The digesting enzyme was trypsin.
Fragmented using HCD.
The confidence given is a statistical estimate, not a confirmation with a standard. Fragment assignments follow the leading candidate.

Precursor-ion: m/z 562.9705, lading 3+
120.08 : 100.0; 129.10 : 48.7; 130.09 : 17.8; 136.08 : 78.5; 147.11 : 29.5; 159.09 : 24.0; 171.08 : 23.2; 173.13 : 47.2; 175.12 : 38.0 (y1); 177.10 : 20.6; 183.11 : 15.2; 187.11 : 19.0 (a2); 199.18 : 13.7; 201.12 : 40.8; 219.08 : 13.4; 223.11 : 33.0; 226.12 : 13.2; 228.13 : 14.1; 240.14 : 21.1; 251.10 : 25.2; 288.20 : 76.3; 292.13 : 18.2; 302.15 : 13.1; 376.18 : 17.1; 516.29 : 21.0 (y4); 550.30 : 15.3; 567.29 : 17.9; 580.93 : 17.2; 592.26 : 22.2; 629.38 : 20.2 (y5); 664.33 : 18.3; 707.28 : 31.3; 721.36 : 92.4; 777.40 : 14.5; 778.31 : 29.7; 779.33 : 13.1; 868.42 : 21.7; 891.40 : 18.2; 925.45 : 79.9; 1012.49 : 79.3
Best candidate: DVDHLVIEHINVQR
ID confidence: toss-up
Competing matches: none
Observed mass: 1685.890 Da